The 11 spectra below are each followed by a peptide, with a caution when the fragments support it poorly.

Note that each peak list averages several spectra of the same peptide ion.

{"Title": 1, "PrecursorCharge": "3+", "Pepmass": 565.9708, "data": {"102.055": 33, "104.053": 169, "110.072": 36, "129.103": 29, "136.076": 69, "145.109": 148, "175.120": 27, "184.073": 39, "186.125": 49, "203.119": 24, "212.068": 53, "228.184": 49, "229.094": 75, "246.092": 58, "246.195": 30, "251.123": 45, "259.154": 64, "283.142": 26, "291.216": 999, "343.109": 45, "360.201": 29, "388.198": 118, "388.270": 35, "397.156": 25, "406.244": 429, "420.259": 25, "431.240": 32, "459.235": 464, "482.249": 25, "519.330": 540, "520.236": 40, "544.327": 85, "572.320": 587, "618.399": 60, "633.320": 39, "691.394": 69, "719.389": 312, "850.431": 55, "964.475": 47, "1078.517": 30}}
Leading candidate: [iTRAQ4plex]-NEALFMNNVIDK[iTRAQ4plex] (0.99)
Calculated mass: 1694.8905 Da; Order taken from the database: none
Fragment assignments:
y1 291.22
b4 572.32
y3 519.33
b3 459.24
y2 406.24
b5 719.39
imm(M) 104.05
intact tag 145.11
b2 388.20
a4 544.33
internal-NN 229.09
a5 691.39
b1 259.15
y4 618.40
internal-MN 246.09
b6 850.43
b7 964.48
imm(E) 102.06
a3 431.24
b8 1078.52
a2 360.20

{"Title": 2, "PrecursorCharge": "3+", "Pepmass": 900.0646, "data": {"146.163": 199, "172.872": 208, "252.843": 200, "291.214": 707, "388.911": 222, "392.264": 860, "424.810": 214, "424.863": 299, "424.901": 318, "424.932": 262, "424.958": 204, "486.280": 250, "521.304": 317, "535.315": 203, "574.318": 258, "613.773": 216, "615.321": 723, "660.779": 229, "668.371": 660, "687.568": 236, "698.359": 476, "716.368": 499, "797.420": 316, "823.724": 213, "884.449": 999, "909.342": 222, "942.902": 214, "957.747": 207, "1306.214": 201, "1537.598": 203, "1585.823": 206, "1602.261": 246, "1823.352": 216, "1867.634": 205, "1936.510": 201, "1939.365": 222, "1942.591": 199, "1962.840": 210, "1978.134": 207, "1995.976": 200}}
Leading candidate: [iTRAQ4plex]-NINETSS[Phospho]ENENMNISEFETK[iTRAQ4plex] (0.60); [iTRAQ4plex]-NINETS[Phospho]SENENMNISEFETK[iTRAQ4plex] (0.30)
Too few site-determining ions to place the modification firmly.
Fragment assignments for the leading candidate:
y6 884.45
y2 392.26
b4 615.32
y1 291.21
y4 668.37
b5 716.37
b5-H2O 698.36
y3 521.30
y5 797.42
b3 486.28

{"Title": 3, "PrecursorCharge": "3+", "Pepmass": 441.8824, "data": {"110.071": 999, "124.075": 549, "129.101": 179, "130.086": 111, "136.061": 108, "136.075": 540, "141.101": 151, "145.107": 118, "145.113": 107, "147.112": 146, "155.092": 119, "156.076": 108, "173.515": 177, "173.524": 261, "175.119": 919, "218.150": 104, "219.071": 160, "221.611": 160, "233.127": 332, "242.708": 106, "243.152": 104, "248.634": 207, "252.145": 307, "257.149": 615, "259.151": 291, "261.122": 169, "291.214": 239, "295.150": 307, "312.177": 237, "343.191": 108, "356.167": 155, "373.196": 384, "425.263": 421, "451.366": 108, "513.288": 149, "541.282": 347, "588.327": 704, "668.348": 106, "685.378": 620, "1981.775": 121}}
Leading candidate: [iTRAQ4plex]-NNS[Phospho]VPYIHR (0.99)
Calculated mass: 1322.6254 Da; Order taken from the database: S3-V4
Fragment assignments:
imm(H) 110.07
y1 175.12
y4 588.33
y5 685.38
imm(Y) 136.08
y3 425.26
b2 373.20
b4-H3PO4 541.28
internal-PY-CO 233.13
y2-NH3 295.15
b1 259.15
y2 312.18
internal-PY 261.12
b2-NH3 356.17
intact tag 145.11
y5 2+ 343.19
y5-NH3 668.35

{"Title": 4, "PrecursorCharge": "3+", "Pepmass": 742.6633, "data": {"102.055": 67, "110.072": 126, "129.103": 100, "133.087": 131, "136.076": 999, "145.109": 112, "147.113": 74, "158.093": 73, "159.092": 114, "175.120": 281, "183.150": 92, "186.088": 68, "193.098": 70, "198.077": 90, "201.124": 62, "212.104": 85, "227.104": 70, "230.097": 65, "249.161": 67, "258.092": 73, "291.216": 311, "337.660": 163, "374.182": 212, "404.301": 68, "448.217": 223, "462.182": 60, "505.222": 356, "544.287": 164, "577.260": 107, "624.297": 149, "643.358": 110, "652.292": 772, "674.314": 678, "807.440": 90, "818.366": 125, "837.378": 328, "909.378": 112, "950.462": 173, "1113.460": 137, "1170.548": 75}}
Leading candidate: [iTRAQ4plex]-NDMFPC[Carbamidomethyl]FGYLYPEGTDR (0.99)
Calculated mass: 2224.9680 Da; Order taken from the database: N1-D2, P5-C6, G14-D16
Fragment assignments:
imm(Y) 136.08
b4 652.29
y6 674.31
b3 505.22
y7 837.38
y1 175.12
y4 448.22
b2 374.18
y8 950.46
y6 2+ 337.66
a4 624.30
b8 1113.46
intact tag 145.11
b6 909.38
y5 577.26
y10 1170.55
internal-PC[Carbamidomethyl] 258.09
y1-NH3 158.09
internal-PE 227.10
imm(E) 102.06
internal-PC[Carbamidomethyl]-CO 230.10
internal-PC[Carbamidomethyl]FG 462.18

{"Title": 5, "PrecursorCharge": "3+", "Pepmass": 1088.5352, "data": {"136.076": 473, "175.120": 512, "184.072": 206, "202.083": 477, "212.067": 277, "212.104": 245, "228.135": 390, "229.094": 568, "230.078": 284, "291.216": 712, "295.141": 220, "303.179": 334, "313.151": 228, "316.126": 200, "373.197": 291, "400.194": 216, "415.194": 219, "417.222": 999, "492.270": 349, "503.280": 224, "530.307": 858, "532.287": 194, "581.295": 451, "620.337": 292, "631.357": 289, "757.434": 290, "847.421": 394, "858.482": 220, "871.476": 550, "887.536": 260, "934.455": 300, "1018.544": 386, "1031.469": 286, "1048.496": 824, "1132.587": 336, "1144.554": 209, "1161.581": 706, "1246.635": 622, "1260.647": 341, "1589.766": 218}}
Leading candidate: [iTRAQ4plex]-NNFVNNSNLVNSNVEDVNNFNNIINQR (0.99)
Calculated mass: 3262.5837 Da; Order taken from the database: N1-N2, F3-N6, N11-V14, E15-V17, N22-I23
Fragment assignments:
y3 417.22
y4 530.31
b8 1048.50
b9 1161.58
y10 1246.64
internal-NN 229.09
y7 871.48
y1 175.12
internal-NS 202.08
b6 847.42
internal-NL 228.14
y8 1018.54
a3 492.27
b10 1260.65
y9 1132.59
y2 303.18
b7 934.46
b2 373.20
y6 757.43
b8-NH3 1031.47
internal-VNNS 415.19
y13 1589.77
y3-NH3 400.19
b9-NH3 1144.55
internal-NS-H2O 184.07
internal-NNS 316.13

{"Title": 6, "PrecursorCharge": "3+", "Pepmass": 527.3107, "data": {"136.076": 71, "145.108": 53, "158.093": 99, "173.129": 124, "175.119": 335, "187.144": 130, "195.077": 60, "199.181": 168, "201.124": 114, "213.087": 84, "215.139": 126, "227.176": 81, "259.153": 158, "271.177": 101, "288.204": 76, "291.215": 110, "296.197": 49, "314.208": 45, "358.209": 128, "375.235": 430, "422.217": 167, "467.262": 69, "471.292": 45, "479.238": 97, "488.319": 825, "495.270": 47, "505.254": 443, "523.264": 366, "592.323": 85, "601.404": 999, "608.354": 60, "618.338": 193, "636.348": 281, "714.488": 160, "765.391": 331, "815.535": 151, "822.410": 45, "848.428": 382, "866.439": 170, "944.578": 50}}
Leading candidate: [iTRAQ4plex]-NYTIETILISLR (0.99)
Calculated mass: 1578.9103 Da; Order taken from the database: none
Fragment assignments:
y5 601.40
y4 488.32
b3-H2O 505.25
y3 375.24
b6-H2O 848.43
b3 523.26
y1 175.12
b5 765.39
b4 636.35
b4-H2O 618.34
b6 866.44
internal-IL-CO 199.18
b2 422.22
y6 714.49
b1 259.15
y7 815.54
internal-TI-CO 187.14
y3-NH3 358.21
internal-TI 215.14
internal-IS-CO 173.13
internal-IS 201.12
y2-NH3 271.18
y1-NH3 158.09
internal-IL 227.18
y2 288.20
imm(Y) 136.08
a4 608.35
intact tag 145.11
y8 944.58
internal-LIS-H2O 296.20
a3 495.27
internal-LIS 314.21
y4-NH3 471.29

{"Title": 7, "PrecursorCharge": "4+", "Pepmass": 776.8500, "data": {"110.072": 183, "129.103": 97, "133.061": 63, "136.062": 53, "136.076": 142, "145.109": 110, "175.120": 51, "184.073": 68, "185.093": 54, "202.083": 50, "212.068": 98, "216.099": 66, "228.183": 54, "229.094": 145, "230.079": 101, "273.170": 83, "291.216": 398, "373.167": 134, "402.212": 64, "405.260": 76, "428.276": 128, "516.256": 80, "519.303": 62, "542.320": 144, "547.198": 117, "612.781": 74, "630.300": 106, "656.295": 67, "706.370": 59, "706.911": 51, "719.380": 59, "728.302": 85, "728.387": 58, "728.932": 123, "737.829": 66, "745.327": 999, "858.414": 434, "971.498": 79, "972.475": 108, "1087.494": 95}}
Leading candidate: [iTRAQ4plex]-QENNDILTTNNNDYSHDNSNDNHK[iTRAQ4plex] (0.98)
Calculated mass: 3103.3707 Da; Order taken from the database: T8-D13, N18-D21
Fragment assignments:
b5 745.33
b6 858.41
y1 291.22
imm(H) 110.07
internal-NN 229.09
y3 542.32
imm(Y) 136.08
y2 428.28
intact tag 145.11
y7 972.48
b4 630.30
internal-ND 230.08
y8 1087.49
b5-NH3 728.30
b1 273.17
b3 516.26
b7 971.50
y9 2+ 612.78
internal-NS-H2O 184.07
y10 2+ 656.30
y11 2+ 737.83
internal-TN 216.10
b2 402.21
internal-NS 202.08

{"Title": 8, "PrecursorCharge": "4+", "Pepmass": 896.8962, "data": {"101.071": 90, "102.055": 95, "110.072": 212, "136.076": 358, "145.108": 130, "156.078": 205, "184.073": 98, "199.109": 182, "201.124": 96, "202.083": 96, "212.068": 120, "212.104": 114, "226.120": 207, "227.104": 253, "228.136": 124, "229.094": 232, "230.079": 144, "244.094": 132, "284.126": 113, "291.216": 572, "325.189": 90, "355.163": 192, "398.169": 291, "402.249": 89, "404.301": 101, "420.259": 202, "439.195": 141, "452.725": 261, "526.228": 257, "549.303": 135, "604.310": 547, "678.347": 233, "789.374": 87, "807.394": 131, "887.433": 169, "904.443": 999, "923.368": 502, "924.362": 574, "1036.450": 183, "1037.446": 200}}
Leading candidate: [iTRAQ4plex]-NSC[Carbamidomethyl]TNSDILNNDDNSSIHC[Carbamidomethyl]DFIPEEEEK[iTRAQ4plex] (0.90)
Calculated mass: 3583.5559 Da; Order taken from the database: N1-D7, L9-I22
Fragment assignments:
y6 904.44
b7 isotope 924.36
y1 291.22
b7 923.37
y6 2+ 452.73
internal-PE 227.10
y4 678.35
internal-NN 229.09
imm(H) 110.07
y2 420.26
b8 isotope 1037.45
b8 1036.45
internal-PE-CO 199.11
internal-ND 230.08
y3 549.30
y5 807.39
intact tag 145.11
internal-LN 228.14
internal-NS-H2O 184.07
internal-NS 202.08
internal-SI 201.12
imm(E) 102.06
y2-H2O 402.25
y5-H2O 789.37

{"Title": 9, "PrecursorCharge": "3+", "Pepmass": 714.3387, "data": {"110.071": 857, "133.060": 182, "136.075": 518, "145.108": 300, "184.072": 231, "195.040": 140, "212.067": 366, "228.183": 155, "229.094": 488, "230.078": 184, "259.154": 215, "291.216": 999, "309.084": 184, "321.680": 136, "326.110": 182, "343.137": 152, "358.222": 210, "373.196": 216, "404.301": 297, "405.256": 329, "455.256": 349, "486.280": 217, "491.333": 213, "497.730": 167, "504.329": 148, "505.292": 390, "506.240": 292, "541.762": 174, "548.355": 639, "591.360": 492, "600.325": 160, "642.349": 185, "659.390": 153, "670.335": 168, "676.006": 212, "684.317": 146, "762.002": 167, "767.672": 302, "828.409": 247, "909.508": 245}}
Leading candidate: [iTRAQ4plex]-NVFHENGS[Phospho]ANGNQGSLK[iTRAQ4plex] (0.99)
Calculated mass: 2139.9942 Da; Order taken from the database: E5-Q13
Fragment assignments:
y1 291.22
imm(H) 110.07
y4 548.36
b3 505.29
intact tag 145.11
y2 404.30
b8-H3PO4 2+ 506.24
b1 259.15
y3 491.33
b2 358.22
b4 642.35
b9-H3PO4 2+ 541.76
y5-NH3 659.39
b12-H3PO4 2+ 684.32
b4 2+ 321.68

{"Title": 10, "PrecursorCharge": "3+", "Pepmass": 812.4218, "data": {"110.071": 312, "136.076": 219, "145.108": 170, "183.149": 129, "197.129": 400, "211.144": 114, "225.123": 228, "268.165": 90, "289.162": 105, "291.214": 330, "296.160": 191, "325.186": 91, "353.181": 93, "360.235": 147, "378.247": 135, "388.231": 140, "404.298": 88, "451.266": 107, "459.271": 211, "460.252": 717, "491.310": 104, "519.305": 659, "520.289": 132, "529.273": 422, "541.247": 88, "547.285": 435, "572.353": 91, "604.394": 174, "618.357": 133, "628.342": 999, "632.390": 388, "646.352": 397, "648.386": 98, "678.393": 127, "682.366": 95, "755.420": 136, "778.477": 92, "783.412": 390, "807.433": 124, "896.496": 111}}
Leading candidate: [iTRAQ4plex]-SIDSVHIPLNMNYENIYIR (0.90)
Calculated mass: 2434.2437 Da; Order taken from the database: S1-D3, P8-Y13, N15-I16, Y17-R19
Fragment assignments:
b5-H2O 628.34
b3 460.25
b4 547.29
b4-H2O 529.27
b5 646.35
b6 783.41
imm(H) 110.07
imm(Y) 136.08
intact tag 145.11
a6 755.42
a5 618.36
internal-IP-CO 183.15
y5 678.39
y6 807.43
internal-IP 211.14
b7 896.50
y3 451.27
internal-PLN 325.19

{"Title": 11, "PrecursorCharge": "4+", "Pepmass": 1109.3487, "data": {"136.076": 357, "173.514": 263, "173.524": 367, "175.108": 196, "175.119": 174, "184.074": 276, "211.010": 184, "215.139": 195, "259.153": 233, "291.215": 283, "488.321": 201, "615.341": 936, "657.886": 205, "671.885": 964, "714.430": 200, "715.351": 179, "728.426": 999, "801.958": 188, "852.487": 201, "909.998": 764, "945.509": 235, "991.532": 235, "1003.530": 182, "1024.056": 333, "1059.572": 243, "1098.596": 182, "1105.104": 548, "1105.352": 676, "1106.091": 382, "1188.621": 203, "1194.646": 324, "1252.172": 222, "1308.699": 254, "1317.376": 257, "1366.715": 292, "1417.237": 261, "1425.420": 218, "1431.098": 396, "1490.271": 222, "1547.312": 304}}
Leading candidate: [iTRAQ4plex]-NNLNDEIK[iTRAQ4plex]IIFTDLDGTLLNSENK[iTRAQ4plex]VSEQNLESLIR (0.90)
Calculated mass: 4433.3655 Da; Order taken from the database: N2-D5, E6-K8, G16-N20, S21-V25, S26-E31, S32-I34
Fragment assignments:
b10 2+ 728.43
b9 2+ 671.89
b8 2+ 615.34
b13 2+ 910.00
prec-NH3 4+ isotope 1105.35
prec-NH3 4+ 1105.10
b15 2+ 1024.06
y20 2+ 1194.65
y22 2+ 1308.70
y15 2+ 945.51
b1 259.15
y25 2+ 1490.27
y21 2+ 1252.17
y10 1188.62
y4 488.32
b12 2+ 852.49
internal-TL 215.14
b11 2+ 801.96
b5 715.35
y1 175.12

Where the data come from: Organism of origin: Plasmodium falciparum. Fragmentation mode: HCD.